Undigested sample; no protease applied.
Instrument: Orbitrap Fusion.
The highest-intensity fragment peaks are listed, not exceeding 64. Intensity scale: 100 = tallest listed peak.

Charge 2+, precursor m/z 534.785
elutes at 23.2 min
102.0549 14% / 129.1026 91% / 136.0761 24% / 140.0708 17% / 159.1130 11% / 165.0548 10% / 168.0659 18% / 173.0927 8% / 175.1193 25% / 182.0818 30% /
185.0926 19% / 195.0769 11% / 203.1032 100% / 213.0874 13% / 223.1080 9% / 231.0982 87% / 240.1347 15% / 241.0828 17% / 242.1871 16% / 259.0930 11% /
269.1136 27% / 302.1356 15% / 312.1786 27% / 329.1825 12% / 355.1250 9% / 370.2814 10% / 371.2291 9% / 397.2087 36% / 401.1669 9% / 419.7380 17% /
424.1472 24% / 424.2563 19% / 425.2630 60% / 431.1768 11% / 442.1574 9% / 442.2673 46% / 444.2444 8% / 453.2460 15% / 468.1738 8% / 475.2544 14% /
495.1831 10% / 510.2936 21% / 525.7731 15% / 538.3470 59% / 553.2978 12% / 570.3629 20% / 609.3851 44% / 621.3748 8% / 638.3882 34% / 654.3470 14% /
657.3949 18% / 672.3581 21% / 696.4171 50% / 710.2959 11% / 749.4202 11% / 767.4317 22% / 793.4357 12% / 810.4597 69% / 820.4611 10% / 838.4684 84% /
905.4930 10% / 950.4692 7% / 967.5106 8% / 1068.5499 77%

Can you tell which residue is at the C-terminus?
That is tyrosine (Y).

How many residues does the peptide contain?
Peptide length = 9 residues.

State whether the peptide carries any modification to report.
No reportable modification.

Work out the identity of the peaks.
182.0818 is y1, 269.1136 is y2, 397.2087 is y3, 510.2936 is y4, 638.3882 is y5, 767.4317 is y6, 838.4684 is y7, 419.7380 is y7^2+, 967.5106 is y8, 231.0982 is b2, 302.1356 is b3, 431.1768 is b4, 672.3581 is b6, 444.2444 is b8^2+, 749.4202 is y6-18, 820.4611 is y7-18, 475.2544 is y8-18^2+, 213.0874 is b2-18, 654.3470 is b6-18, 203.1032 is a2, 525.7731 is parent-18^2+, 329.1825 is internal AEK, 370.2814 is internal KLK, 371.2291 is internal EKL, 442.2673 is internal AEKL, 102.0549 is imm E, 136.0761 is imm Y

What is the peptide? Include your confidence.
TEAEKLKSY
Confidence: 99%
Alternative assignments: none close

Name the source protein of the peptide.
Protein lin-9 homolog (LIN9, Q5TKA1), residues 368 to 376.

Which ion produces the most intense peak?
For m/z 203.1032, the assignment is a2: the first 2 residues (TE), charge 1+, minus CO.

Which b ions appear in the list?
b2, b3, b4, b6 and b8.